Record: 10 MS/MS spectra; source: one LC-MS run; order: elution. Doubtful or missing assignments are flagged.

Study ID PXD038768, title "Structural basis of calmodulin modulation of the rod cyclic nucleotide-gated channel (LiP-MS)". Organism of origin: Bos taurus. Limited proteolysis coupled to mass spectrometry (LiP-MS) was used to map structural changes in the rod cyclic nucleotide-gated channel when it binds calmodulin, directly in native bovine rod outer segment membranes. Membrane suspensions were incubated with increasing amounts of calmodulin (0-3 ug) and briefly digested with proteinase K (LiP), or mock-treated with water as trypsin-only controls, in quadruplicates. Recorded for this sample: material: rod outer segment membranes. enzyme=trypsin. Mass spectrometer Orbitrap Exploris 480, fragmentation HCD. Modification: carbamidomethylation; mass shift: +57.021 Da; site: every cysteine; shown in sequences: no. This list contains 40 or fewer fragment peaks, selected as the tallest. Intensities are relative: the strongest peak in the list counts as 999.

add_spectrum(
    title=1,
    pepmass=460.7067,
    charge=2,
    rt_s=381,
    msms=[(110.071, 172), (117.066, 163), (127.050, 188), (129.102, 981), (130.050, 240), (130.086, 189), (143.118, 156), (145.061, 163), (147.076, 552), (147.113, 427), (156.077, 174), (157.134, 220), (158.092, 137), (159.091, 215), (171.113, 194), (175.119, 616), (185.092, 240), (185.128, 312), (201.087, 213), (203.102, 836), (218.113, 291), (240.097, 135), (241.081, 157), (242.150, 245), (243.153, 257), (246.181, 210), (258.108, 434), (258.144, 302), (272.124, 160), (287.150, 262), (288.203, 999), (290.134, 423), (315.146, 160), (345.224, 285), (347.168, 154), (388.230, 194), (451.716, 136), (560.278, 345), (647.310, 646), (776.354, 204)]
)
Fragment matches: nothing assigned
Suggested sequence: no confident match

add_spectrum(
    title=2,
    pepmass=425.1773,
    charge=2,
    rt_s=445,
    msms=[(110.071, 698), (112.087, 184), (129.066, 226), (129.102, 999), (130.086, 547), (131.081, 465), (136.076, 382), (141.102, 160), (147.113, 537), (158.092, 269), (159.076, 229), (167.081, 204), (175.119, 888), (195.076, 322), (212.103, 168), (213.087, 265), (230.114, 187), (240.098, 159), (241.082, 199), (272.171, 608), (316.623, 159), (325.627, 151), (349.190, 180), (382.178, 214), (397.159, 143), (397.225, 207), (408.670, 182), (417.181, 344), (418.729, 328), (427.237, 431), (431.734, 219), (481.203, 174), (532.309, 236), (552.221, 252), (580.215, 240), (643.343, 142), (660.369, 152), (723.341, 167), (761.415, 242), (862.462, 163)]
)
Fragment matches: nothing assigned
Suggested sequence: unassigned

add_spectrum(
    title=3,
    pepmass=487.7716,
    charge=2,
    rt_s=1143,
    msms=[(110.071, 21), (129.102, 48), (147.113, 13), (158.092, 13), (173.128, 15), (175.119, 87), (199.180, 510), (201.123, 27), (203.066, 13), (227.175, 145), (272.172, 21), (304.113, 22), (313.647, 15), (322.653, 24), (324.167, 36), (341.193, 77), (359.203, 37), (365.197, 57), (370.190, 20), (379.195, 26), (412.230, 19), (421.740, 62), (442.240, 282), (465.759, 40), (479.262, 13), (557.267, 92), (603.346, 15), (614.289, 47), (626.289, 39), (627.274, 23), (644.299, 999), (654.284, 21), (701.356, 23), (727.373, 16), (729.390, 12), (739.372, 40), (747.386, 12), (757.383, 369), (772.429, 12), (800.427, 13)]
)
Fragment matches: y1 = 175.119, y5 = 603.346, b6 = 701.356, b7 = 800.427, y1-NH3 = 158.092, a7 = 772.429, precursor-NH3^2 = 479.262
Suggested sequence: TNRDTLVR, more likely than not

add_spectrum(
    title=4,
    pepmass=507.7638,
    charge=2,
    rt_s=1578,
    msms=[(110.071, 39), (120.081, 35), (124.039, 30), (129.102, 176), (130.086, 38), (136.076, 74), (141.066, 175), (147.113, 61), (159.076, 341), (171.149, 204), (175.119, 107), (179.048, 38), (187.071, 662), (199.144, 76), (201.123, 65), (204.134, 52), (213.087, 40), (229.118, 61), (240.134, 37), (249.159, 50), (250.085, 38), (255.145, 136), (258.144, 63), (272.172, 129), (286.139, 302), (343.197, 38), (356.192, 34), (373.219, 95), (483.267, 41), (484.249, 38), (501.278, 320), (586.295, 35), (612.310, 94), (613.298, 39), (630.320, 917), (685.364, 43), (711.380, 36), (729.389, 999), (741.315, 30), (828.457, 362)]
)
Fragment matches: y1 = 175.119, y2 = 272.172, y3 = 373.219, y4 = 501.278, y5 = 630.320, y6 = 729.389, y7 = 828.457, b2 = 187.071, b3 = 286.139, y2-NH3 = 255.145, y3-NH3 = 356.192, y4-H2O = 483.267, y4-NH3 = 484.249, y5-H2O = 612.310, y5-NH3 = 613.298, y6-H2O = 711.380, a2 = 159.076, a3 = 258.144, int(VV-CO) = 171.149, int(VV) = 199.144, int(EV-CO) = 201.123, int(EV) = 229.118
Suggested sequence: GEVVEQTPR, almost certain
Error: -1.1 ppm | Matched intensity: 83% | Backbone bonds with an ion: 7 of 8

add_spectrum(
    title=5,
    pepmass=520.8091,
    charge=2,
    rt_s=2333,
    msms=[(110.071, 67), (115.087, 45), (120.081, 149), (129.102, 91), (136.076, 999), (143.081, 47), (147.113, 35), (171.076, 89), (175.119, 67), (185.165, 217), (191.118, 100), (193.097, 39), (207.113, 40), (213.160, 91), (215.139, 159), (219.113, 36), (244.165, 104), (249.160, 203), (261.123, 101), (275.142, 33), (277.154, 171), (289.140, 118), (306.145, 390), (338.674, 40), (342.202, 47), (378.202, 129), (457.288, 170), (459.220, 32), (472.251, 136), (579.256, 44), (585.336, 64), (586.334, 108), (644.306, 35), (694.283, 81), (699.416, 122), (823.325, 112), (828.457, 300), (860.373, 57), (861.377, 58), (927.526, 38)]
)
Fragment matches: y1 = 175.119, y4 = 457.288, y5 = 586.334, y6 = 699.416, y7 = 828.457, y8 = 927.526, b2 = 213.160, b3 = 342.202, a2 = 185.165
Suggested sequence: LVEIEPGKR, highly likely
Error: +1.0 ppm | Matched intensity: 23% | Backbone bonds with an ion: 6 of 8
Likely also present: KGASDANTDLIGGNPK [z=3] - y1 = 147.113, y2 = 244.165, b5 = 459.220, y5 = 472.251, y6 = 585.336, b9 = 860.373

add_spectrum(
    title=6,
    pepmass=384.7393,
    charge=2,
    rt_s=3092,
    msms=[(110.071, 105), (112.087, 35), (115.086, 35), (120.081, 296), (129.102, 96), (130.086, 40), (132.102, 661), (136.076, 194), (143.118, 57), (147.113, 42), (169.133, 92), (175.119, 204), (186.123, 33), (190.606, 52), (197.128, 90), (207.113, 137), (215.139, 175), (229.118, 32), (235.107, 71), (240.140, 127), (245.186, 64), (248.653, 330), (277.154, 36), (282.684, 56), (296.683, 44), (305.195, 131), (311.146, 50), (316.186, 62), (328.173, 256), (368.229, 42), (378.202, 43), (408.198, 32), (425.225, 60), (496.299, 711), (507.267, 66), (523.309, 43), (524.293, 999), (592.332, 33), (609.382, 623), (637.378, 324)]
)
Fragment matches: nothing assigned
Suggested sequence: unassigned

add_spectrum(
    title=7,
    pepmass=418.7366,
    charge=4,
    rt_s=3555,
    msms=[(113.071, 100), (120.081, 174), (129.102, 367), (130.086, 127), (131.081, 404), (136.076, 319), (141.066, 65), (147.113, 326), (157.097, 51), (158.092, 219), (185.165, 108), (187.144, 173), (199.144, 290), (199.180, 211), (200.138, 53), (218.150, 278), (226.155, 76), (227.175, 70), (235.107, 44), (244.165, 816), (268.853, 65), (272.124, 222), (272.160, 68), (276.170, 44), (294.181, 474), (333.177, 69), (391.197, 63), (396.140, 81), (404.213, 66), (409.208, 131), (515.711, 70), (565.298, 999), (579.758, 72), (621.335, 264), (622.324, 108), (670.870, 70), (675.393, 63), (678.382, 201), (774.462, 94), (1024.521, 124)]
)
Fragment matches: nothing assigned
Suggested sequence: unidentified

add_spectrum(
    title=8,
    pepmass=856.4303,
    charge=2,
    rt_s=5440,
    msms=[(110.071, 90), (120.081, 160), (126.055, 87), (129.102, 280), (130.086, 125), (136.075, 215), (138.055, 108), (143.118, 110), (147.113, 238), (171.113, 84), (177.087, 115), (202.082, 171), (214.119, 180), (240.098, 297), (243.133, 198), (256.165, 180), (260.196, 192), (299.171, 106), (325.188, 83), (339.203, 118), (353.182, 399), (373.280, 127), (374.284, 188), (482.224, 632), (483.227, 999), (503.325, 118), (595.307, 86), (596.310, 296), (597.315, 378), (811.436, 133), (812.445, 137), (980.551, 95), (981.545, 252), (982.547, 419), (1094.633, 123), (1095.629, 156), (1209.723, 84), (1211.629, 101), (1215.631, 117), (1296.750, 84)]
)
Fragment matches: nothing assigned
Suggested sequence: unassigned

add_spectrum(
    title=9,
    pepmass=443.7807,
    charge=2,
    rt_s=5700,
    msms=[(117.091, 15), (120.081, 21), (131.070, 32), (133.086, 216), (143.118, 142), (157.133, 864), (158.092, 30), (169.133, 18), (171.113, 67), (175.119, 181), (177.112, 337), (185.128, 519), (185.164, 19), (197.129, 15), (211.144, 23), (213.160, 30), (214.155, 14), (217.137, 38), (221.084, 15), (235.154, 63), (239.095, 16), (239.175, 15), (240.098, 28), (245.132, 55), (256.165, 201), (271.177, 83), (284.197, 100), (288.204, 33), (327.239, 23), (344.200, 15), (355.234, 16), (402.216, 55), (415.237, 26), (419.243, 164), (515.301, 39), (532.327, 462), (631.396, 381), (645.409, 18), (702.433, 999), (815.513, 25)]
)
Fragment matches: y1 = 175.119, y2 = 288.204, y3 = 419.243, y4 = 532.327, y5 = 631.396, y6 = 702.433, y7 = 815.513, b2 = 185.128, b3 = 256.165, b4 = 355.234, y1-NH3 = 158.092, y2-NH3 = 271.177, y3-NH3 = 402.216, y4-NH3 = 515.301, a2 = 157.133, a4 = 327.239, int(AV-CO) = 143.118, int(AV) = 171.113, int(VL-CO) = 185.164, int(VL) = 213.160, int(LM-CO) = 217.137, int(LM) = 245.132, int(LAV) = 284.197, int(VLM) = 344.200, int(AVLM) = 415.237
Suggested sequence: ALAVLMLR, almost certain
Error: -0.2 ppm | Matched intensity: 84% | Backbone bonds with an ion: 7 of 7

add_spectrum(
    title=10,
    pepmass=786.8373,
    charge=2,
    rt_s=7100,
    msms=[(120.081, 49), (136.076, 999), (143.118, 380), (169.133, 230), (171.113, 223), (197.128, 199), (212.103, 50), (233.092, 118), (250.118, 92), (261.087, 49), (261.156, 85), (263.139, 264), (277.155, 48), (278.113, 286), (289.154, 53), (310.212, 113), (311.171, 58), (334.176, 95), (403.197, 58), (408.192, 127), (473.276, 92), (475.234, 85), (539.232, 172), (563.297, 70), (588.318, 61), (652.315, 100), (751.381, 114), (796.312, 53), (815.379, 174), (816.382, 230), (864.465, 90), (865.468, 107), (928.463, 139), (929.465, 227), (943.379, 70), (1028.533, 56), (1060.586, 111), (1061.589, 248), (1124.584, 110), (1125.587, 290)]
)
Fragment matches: nothing assigned
Suggested sequence: not identified